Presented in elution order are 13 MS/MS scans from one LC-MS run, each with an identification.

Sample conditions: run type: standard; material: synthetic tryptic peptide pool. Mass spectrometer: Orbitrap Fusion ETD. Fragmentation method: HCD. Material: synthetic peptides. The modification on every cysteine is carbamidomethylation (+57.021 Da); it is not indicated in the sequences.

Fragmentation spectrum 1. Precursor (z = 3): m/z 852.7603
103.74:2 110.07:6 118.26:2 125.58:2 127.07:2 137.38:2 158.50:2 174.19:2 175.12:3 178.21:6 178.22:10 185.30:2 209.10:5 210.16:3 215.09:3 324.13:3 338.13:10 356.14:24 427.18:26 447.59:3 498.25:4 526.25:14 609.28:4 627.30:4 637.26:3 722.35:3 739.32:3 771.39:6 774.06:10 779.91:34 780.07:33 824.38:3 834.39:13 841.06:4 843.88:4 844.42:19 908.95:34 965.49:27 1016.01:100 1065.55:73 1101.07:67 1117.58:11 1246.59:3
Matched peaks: y1 at 175.12, y13²⁺ at 779.91, y14²⁺ at 844.42, y15²⁺ at 908.95, y16²⁺ at 965.49, y17²⁺ at 1016.01, y18²⁺ at 1065.55, y19²⁺ at 1101.07, y20³⁺ at 780.07, b3 at 356.14, b4 at 427.18, b5 at 526.25, b6 at 627.30, y9-NH3 at 1117.58, y13-NH3²⁺ at 771.39, b3-H2O at 338.13, b6-H2O at 609.28, a5 at 498.25, int. HA at 209.10, imm H at 110.07
Leading candidate: MSHAVTIEEPQAQPQVSQTRYR (prob. 90%)
Chemical formula: C108H174N34O36S | Intensity explained: 84% | Cleavages seen: 9 of 21 | Precursor neutral mass: 2555.259 Da

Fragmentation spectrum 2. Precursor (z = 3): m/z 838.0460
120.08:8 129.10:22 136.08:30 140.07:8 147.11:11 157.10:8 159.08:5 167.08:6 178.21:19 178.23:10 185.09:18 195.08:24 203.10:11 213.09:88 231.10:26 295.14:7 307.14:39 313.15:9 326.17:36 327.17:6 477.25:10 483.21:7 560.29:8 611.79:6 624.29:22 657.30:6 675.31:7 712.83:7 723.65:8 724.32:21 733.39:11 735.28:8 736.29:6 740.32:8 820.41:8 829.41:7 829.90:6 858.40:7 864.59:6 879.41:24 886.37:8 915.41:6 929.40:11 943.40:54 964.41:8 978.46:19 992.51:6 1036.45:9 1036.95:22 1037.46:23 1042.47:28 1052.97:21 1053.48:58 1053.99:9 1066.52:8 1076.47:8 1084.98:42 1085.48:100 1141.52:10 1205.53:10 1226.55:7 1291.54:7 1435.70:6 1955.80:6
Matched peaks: y1 at 147.11, y2 at 307.14, y4 at 477.25, y5 at 624.29, y7 at 886.37, y8 at 943.40, y9 at 1042.47, y10 at 1205.53, y17²⁺ at 1036.45, y18²⁺ at 1084.98, y18³⁺ at 723.65, y19²⁺ at 1141.52, b2 at 231.10, y1-H2O at 129.10, y5-CH4SO at 560.29, y6-CH4SO at 675.31, y8-CH4SO at 879.41, y9-CH4SO at 978.46, y18-CH4SO²⁺ at 1052.97, y18-NH3²⁺ at 1076.47, b2-H2O at 213.09, b3-H2O at 326.17, a2 at 203.10, int. VG at 157.10, int. PS-H2O at 167.08, int. PS at 185.09, int. PSQ-H2O at 295.14, int. PSQ at 313.15, int. PSQFCD at 735.28, imm F at 120.08, imm Y at 136.08, b3-H2O+i at 327.17, y17²⁺+i at 1036.95, y17²⁺+2i at 1037.46, y18²⁺+i at 1085.48
Leading candidate: ETLPSQFCDKTYVGFDM[+15.9949]GICK (prob. 99%)
Chemical formula: C109H166N26O36S3 | Intensity explained: 72% | Cleavages seen: 11 of 20 | Precursor neutral mass: 2511.116 Da

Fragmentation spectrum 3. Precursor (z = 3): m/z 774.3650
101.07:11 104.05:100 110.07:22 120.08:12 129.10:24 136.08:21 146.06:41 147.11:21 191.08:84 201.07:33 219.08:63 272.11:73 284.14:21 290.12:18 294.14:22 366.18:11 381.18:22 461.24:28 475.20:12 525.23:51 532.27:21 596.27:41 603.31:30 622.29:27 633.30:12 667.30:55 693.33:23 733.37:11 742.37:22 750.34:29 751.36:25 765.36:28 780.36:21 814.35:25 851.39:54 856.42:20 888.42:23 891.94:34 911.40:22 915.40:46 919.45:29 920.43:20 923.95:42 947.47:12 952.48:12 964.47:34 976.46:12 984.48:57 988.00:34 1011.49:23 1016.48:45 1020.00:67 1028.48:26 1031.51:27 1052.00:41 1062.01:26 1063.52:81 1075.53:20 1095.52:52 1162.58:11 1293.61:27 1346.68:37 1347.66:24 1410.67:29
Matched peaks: y1 at 147.11, y2 at 294.14, y3 at 381.18, y5 at 525.23, y6 at 596.27, y7 at 667.30, y8 at 814.35, y9 at 915.40, y10 at 1028.48, y13 at 1410.67, y16²⁺ at 888.42, y17²⁺ at 923.95, y19²⁺ at 1016.48, y20²⁺ at 1052.00, y21²⁺ at 1095.52, b2 at 219.08, b3 at 290.12, b5 at 475.20, b9 at 911.40, b12 at 1293.61, y1-H2O at 129.10, y5-CH4SO at 461.24, y6-CH4SO at 532.27, y7-CH4SO at 603.31, y8-CH4SO at 750.34, y9-CH4SO at 851.39, y10-CH4SO at 964.47, y13-CH4SO at 1346.68, y14-H2O²⁺ at 765.36, y16-CH4SO²⁺ at 856.42, y17-CH4SO²⁺ at 891.94, y19-CH4SO²⁺ at 984.48, y20-CH4SO²⁺ at 1020.00, y21-CH4SO²⁺ at 1063.52, b2-H2O at 201.07, b3-H2O at 272.11, a2 at 191.08, int. PW at 284.14, int. LDH at 366.18, imm Q at 101.07, imm M at 104.05, imm H at 110.07, y13-CH4SO+i at 1347.66
Leading candidate: MSAGQALDHPWVITM[+15.9949]AAGSSM[+15.9949]K (prob. 99%)
Chemical formula: C98H157N27O32S3 | Intensity explained: 79% | Cleavages seen: 15 of 21 | Precursor neutral mass: 2320.073 Da

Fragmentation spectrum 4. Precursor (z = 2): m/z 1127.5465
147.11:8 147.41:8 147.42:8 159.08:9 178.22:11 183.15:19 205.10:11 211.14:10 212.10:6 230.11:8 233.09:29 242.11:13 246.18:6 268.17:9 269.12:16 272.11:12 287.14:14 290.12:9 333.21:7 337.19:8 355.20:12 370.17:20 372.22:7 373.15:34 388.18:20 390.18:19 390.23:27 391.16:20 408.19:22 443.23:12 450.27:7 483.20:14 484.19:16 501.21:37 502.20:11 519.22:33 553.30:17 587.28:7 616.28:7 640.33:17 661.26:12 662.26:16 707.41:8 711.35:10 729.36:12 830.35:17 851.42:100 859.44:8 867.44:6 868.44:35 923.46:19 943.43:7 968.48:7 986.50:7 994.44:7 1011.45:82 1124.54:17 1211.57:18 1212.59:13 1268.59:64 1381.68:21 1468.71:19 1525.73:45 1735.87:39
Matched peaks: y1 at 147.11, y2 at 246.18, y3 at 333.21, y4 at 390.23, y5 at 553.30, y6 at 640.33, y8 at 851.42, y9 at 1011.45, y10 at 1124.54, y11 at 1211.57, y12 at 1268.59, y13 at 1381.68, y14 at 1468.71, y15 at 1525.73, y17 at 1735.87, y17²⁺ at 868.44, b2 at 233.09, b3 at 290.12, b4 at 391.16, b5 at 519.22, b6 at 616.28, b7 at 729.36, b10 at 986.50, y4-H2O at 372.22, y9-NH3 at 994.44, y17-H2O²⁺ at 859.44, y18-H2O²⁺ at 923.46, b3-H2O at 272.11, b4-H2O at 373.15, b5-H2O at 501.21, b5-NH3 at 502.20, b7-H2O at 711.35, b10-H2O at 968.48, a2 at 205.10, int. TG at 159.08, int. PI-CO at 183.15, int. PI at 211.14, int. PN at 212.10, int. TQ at 230.11, int. PIG at 268.17, int. GTQ-H2O at 269.12, int. GTQ at 287.14, int. PIGS at 355.20, int. TGTQ at 388.18
Leading candidate: MTGTQPIGSLGSICPNSYGSVK (prob. 99%)
Chemical formula: C95H156N26O33S2 | Intensity explained: 79% | Cleavages seen: 19 of 21 | Precursor neutral mass: 2253.078 Da

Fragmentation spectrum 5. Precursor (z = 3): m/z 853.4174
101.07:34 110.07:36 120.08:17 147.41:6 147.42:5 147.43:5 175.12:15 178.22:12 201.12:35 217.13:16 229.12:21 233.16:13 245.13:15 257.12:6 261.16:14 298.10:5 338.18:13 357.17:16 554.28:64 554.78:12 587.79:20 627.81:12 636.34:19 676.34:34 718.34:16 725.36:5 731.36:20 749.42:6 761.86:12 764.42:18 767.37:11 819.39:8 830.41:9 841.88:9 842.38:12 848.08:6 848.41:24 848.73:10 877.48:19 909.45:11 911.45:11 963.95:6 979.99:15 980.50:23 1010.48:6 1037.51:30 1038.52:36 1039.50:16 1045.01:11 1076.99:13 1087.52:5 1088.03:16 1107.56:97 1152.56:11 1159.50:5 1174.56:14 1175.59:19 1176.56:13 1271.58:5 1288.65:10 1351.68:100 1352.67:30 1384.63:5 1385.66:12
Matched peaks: y1 at 175.12, y6 at 636.34, y8 at 877.48, y9 at 1037.51, y10 at 1174.56, y10²⁺ at 587.79, b3 at 257.12, b11 at 1271.58, b12 at 1384.63, a2 at 101.07, imm H at 110.07, imm F at 120.08, y9+i at 1038.52
Leading candidate: AGQESQHCFLLLHCLQGGVFTR (prob. 90%)
Chemical formula: C111H172N34O32S2 | Intensity explained: 22% | Cleavages seen: 7 of 21 | Precursor neutral mass: 2557.230 Da

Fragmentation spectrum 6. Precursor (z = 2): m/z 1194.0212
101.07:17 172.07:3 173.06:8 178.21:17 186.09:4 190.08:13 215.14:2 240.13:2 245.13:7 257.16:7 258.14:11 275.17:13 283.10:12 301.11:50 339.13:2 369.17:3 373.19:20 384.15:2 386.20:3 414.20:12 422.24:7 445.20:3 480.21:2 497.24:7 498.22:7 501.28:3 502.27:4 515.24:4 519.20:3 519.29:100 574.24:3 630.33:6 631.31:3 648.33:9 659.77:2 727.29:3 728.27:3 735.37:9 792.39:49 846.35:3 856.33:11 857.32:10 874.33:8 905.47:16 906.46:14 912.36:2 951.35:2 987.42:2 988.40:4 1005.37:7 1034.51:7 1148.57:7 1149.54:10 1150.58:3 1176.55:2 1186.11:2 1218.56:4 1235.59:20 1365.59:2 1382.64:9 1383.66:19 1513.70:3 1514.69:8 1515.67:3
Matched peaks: y2 at 275.17, y3 at 422.24, y4 at 519.29, y5 at 648.33, y6 at 735.37, y7 at 792.39, y8 at 905.47, y9 at 1034.51, y10 at 1148.57, y11 at 1235.59, y12 at 1382.64, y13 at 1513.70, y17²⁺ at 987.42, b2 at 173.06, b3 at 301.11, b4 at 414.20, b5 at 515.24, b8 at 874.33, b9 at 1005.37, y2-H2O at 257.16, y2-NH3 at 258.14, y4-H2O at 501.28, y4-NH3 at 502.27, y5-H2O at 630.33, y5-NH3 at 631.31, y11-NH3 at 1218.56, b3-H2O at 283.10, b5-H2O at 497.24, b5-NH3 at 498.22, b7-H2O at 727.29, b7-NH3 at 728.27, b8-H2O at 856.33, b8-NH3 at 857.32, a4 at 386.20, a8 at 846.35, int. GQ at 186.09, int. LT at 215.14, int. PF at 245.13, int. PFQ at 373.19, int. LTDD at 445.20, imm Q at 101.07, y8+i at 906.46
Leading candidate: DGQLTDDEMFSNEIGSEPFQK (prob. 99%)
Chemical formula: C101H151N25O40S | Intensity explained: 82% | Cleavages seen: 16 of 20 | Precursor neutral mass: 2386.028 Da

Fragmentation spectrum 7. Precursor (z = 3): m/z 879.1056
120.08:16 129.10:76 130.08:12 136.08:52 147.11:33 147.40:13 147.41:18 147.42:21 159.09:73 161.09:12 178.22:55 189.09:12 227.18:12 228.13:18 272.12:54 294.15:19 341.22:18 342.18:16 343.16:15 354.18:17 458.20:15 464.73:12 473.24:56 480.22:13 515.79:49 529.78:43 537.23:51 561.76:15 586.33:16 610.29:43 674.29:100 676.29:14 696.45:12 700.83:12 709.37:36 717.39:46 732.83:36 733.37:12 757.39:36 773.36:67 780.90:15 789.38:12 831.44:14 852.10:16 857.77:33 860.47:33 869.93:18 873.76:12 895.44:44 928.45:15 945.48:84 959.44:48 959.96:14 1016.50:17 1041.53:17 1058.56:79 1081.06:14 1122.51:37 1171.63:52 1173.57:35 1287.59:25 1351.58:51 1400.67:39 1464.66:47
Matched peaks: y1 at 147.11, y2 at 294.15, y4 at 537.23, y5 at 674.29, y6 at 773.36, y7 at 959.44, y7²⁺ at 480.22, y8 at 1122.51, y8²⁺ at 561.76, y10 at 1351.58, y10²⁺ at 676.29, y11 at 1464.66, y11²⁺ at 732.83, y12²⁺ at 789.38, y15²⁺ at 959.96, y16²⁺ at 1016.50, y18²⁺ at 1173.57, b2 at 189.09, b6 at 717.39, b7 at 831.44, b8 at 945.48, b8²⁺ at 473.24, b9 at 1058.56, b9²⁺ at 529.78, b10 at 1171.63, b10²⁺ at 586.33, b13²⁺ at 757.39, y1-H2O at 129.10, y1-NH3 at 130.08, y5-CH4SO at 610.29, y6-CH4SO at 709.37, y7-CH4SO at 895.44, y11-CH4SO at 1400.67, y11-CH4SO²⁺ at 700.83, b3-H2O at 272.12, b4-H2O at 458.20, b8-NH3 at 928.45, b8-NH3²⁺ at 464.73, b9-NH3 at 1041.53, a2 at 161.09, p-CH4SO³⁺ at 857.77, int. LL at 227.18, int. LN at 228.13, int. NLL at 341.22, int. LNN at 342.18, int. LND at 343.16, imm Y at 136.08, imm W at 159.09
Leading candidate: STTWKLNNLLLNDYWVHNEM[+15.9949]K (prob. 99%)
Chemical formula: C119H179N31O35S | Intensity explained: 83% | Cleavages seen: 16 of 20 | Precursor neutral mass: 2634.295 Da

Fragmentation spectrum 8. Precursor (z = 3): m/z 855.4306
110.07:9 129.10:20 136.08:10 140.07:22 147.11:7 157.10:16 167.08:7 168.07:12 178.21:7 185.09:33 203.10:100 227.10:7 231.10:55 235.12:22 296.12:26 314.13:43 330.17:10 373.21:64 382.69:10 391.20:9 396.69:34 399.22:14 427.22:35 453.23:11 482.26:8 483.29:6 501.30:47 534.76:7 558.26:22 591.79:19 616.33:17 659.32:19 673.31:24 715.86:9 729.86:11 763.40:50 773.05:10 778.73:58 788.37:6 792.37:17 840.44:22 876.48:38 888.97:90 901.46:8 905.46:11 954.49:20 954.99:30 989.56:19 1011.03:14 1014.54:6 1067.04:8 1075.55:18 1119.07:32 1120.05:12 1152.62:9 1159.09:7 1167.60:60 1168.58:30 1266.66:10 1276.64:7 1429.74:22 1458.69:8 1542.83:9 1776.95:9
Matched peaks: y1 at 147.11, y3 at 373.21, y4 at 501.30, y5 at 616.33, y6 at 763.40, y7 at 876.48, y8 at 989.56, y9 at 1152.62, y10 at 1266.66, y11 at 1429.74, y12 at 1542.83, y13²⁺ at 840.44, y14 at 1776.95, y14²⁺ at 888.97, y15²⁺ at 954.49, y16²⁺ at 1011.03, y17²⁺ at 1075.55, y18²⁺ at 1119.07, y19²⁺ at 1167.60, y19³⁺ at 778.73, b2 at 231.10, y1-H2O at 129.10, y4-H2O at 483.29, y17-NH3²⁺ at 1067.04, y19-NH3²⁺ at 1159.09, a2 at 203.10, int. PS-CO at 157.10, int. PS-H2O at 167.08, int. PS at 185.09, int. EP at 227.10, int. PH at 235.12, int. EPS-H2O at 296.12, int. EPS at 314.13, int. SEI at 330.17, int. IYN at 391.20, int. PSEI at 427.22, int. PSEIM at 558.26, int. PHIYNY at 788.37, imm H at 110.07, imm Y at 136.08, y15²⁺+i at 954.99
Leading candidate: TEPSEIMPHIYNYLIFDKPEK (prob. 99%)
Chemical formula: C119H178N26O35S | Intensity explained: 78% | Cleavages seen: 18 of 20 | Precursor neutral mass: 2563.270 Da

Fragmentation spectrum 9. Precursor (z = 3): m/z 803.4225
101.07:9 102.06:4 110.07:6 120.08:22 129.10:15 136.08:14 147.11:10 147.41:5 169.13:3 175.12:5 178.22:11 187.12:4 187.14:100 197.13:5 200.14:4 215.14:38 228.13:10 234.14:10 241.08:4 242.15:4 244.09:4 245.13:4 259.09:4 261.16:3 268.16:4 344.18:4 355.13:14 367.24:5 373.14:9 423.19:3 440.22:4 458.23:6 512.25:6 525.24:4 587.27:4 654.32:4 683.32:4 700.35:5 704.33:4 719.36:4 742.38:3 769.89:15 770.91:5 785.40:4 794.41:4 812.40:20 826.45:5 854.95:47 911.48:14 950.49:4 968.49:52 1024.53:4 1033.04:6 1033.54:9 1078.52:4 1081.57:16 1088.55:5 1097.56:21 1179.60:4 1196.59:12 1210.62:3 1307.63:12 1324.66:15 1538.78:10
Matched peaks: y1 at 147.11, y2 at 234.14, y4 at 512.25, y7 at 812.40, y8 at 911.48, y9 at 968.49, y10 at 1081.57, y11 at 1196.59, y12 at 1324.66, y13²⁺ at 719.36, y14 at 1538.78, y14²⁺ at 769.89, y15²⁺ at 826.45, y16²⁺ at 854.95, y19²⁺ at 1033.04, y20²⁺ at 1097.56, b2 at 215.14, b3 at 344.18, b5 at 587.27, b6 at 700.35, y1-H2O at 129.10, y9-H2O at 950.49, y11-NH3 at 1179.60, y12-NH3 at 1307.63, y12-NH3²⁺ at 654.32, y19-NH3²⁺ at 1024.53, y20-H2O²⁺ at 1088.55, b2-H2O at 197.13, b6-NH3 at 683.32, a2 at 187.14, int. NL-CO at 200.14, int. NL at 228.13, int. EE-H2O at 241.08, int. IQ at 242.15, int. EN at 244.09, int. EE at 259.09, int. EEN-H2O at 355.13, int. EEN at 373.14, int. TIQD at 458.23, imm Q at 101.07, imm E at 102.06, imm F at 120.08, y19²⁺+i at 1033.54
Leading candidate: TLEENLGITIQDIGVGKDFMSK (prob. 99%)
Chemical formula: C105H174N26O36S | Intensity explained: 85% | Cleavages seen: 16 of 21 | Precursor neutral mass: 2407.246 Da

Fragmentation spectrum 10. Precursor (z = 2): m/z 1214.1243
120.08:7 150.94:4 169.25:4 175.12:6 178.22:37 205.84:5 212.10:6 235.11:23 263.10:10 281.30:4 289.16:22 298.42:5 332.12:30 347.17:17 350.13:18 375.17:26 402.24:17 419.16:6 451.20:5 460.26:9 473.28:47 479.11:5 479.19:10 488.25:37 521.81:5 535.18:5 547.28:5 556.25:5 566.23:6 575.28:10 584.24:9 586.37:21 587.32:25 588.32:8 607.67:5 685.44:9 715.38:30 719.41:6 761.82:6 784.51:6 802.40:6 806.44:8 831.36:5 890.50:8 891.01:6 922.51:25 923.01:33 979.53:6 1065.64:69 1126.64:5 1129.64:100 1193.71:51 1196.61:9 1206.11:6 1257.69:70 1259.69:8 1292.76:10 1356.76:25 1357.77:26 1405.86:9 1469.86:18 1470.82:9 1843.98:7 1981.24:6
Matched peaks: y1 at 175.12, y2 at 289.16, y3 at 402.24, y4 at 473.28, y5 at 586.37, y6 at 685.44, y7 at 784.51, y10 at 1129.64, y11 at 1257.69, y12 at 1356.76, y13 at 1469.86, y17 at 1843.98, y17²⁺ at 922.51, b2 at 263.10, b3 at 350.13, b5 at 584.24, y10-CH4SO at 1065.64, y11-CH4SO at 1193.71, y12-CH4SO at 1292.76, y13-CH4SO at 1405.86, b3-H2O at 332.12, b4-H2O at 479.19, b5-H2O at 566.23, a2 at 235.11, int. PGG at 212.10, int. PGGY at 375.17, int. PGGYL at 488.25, int. PGGYLV at 587.32, imm F at 120.08, int. PGGYLV+i at 588.32, y17²⁺+i at 923.01, y12+i at 1357.77
Leading candidate: DFSFSPGGYLVQPTM[+15.9949]VVIALNR (prob. 99%)
Chemical formula: C111H171N27O32S | Intensity explained: 75% | Cleavages seen: 14 of 21 | Precursor neutral mass: 2426.234 Da

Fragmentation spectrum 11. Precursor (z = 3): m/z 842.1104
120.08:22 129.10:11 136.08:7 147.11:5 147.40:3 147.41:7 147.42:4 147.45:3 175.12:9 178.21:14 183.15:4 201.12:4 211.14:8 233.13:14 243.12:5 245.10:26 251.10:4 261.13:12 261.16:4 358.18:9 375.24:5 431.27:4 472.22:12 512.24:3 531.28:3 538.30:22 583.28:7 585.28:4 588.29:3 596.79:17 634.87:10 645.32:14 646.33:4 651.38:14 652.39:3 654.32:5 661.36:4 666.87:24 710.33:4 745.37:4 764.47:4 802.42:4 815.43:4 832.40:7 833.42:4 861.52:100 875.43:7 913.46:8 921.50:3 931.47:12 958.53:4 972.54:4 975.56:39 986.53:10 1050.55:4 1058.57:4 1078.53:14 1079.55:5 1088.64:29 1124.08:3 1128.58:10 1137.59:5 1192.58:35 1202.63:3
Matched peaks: y1 at 175.12, y3 at 375.24, y4 at 538.30, y5 at 651.38, y6 at 764.47, y7 at 861.52, y7²⁺ at 431.27, y8 at 975.56, y9 at 1088.64, y11²⁺ at 666.87, b2 at 261.13, b6 at 745.37, b7 at 832.40, b8 at 931.47, b9 at 1078.53, b10 at 1192.58, b10²⁺ at 596.79, b11²⁺ at 645.32, y8-NH3 at 958.53, y11-CH4SO²⁺ at 634.87, y19-NH3²⁺ at 1124.08, b2-H2O at 243.12, b8-H2O at 913.46, b10-CH4SO at 1128.58, b10-NH3²⁺ at 588.29, b12-NH3²⁺ at 710.33, a2 at 233.13, a9 at 1050.55, int. PL-CO at 183.15, int. LS at 201.12, int. PL at 211.14, int. PM[+15.9949] at 245.10, int. YS at 251.10, int. LF at 261.16, int. PM[+15.9949]L at 358.18, int. NPM[+15.9949]L at 472.22, imm F at 120.08, imm Y at 136.08, y5+i at 652.39, b9+i at 1079.55
Leading candidate: M[+15.9949]LSLFHSVFNPM[+15.9949]LNPLIYSLR (prob. 99%)
Chemical formula: C117H182N28O30S2 | Intensity explained: 81% | Cleavages seen: 15 of 20 | Precursor neutral mass: 2523.309 Da

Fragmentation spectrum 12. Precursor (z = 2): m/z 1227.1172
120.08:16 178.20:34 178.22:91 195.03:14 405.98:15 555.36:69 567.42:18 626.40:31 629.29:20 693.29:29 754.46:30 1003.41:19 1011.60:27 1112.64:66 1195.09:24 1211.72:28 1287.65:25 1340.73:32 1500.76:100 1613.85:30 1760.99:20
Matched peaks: y5 at 555.36, y6 at 626.40, y7 at 754.46, y10 at 1011.60, y11 at 1112.64, y12 at 1211.72, y13 at 1340.73, y14 at 1500.76, y15 at 1613.85, b6 at 693.29, b6-CH4SO at 629.29, imm F at 120.08
Leading candidate: FPTM[+15.9949]EAFLCEVTSAVQAPLAVR (prob. 90%)
Chemical formula: C109H173N27O33S2 | Intensity explained: 65% | Cleavages seen: 10 of 21 | Precursor neutral mass: 2452.220 Da

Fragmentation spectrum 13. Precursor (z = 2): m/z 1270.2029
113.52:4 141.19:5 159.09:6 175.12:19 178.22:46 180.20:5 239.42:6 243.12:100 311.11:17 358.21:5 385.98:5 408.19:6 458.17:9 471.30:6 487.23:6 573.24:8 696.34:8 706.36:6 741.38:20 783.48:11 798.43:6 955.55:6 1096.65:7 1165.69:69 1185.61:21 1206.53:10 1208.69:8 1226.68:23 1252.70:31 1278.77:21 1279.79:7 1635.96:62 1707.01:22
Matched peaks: y1 at 175.12, y7 at 783.48, y9 at 955.55, y11 at 1165.69, y12 at 1278.77, y15 at 1635.96, y16 at 1707.01, b4 at 573.24, b3-H2O at 408.19, int. PFL at 358.21, int. YM[+15.9949]F at 458.17, y12+i at 1279.79
Leading candidate: YVYM[+15.9949]FLAPFLLPIATPLVAVER (prob. 90%)
Chemical formula: C125H191N25O29S | Intensity explained: 41% | Cleavages seen: 8 of 21 | Precursor neutral mass: 2538.391 Da